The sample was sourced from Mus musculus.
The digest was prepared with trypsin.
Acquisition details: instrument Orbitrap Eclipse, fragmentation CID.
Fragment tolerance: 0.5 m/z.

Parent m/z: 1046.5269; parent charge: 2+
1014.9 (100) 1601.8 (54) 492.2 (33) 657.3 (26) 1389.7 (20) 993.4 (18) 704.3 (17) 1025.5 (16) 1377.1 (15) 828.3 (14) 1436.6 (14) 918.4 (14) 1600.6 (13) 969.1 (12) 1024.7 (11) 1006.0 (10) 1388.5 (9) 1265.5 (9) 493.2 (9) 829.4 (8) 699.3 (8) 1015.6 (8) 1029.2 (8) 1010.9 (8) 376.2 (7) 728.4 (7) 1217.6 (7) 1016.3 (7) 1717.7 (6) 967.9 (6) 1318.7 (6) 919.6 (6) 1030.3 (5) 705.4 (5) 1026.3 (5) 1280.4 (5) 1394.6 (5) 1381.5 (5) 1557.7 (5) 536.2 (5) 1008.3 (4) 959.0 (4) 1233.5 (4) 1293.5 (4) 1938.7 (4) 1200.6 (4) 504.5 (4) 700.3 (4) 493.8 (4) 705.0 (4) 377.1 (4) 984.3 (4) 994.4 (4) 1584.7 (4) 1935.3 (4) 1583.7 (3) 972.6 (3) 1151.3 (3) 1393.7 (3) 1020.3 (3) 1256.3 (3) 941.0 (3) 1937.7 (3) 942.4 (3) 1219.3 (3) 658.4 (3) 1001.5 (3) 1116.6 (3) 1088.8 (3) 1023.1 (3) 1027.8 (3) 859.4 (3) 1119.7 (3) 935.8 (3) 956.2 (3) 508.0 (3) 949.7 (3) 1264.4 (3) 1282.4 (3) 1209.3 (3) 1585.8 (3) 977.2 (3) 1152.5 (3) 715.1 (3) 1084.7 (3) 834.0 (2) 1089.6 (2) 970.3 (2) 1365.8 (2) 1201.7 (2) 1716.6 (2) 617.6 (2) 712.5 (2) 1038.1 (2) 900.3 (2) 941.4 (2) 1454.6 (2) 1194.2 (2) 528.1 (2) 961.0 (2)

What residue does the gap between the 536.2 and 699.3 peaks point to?
The observed gap, 163.1, agrees with the residue mass of tyrosine (Y), 163.1.

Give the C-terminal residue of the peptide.
The residue is lysine (K).

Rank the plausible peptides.
[+229.1629]-FDPDATQFIEYC[+57.0215]K[+229.1629]
Est. probability: 0.99
Runners-up: none close

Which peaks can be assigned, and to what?
376.2  y1
377.1  b1
492.2  b2
493.2  b2 isotope
536.2  y2
699.3  y3
700.3  y3 isotope
704.3  b4
828.3  y4
829.4  y4 isotope
941.4  y5
1388.5  y9
1393.7  b10
1583.7  y11-NH3
1584.7  y11-NH3 isotope
1600.6  y11
1716.6  b12

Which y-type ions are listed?
y1, y2, y3, y4, y5, y9 and y11.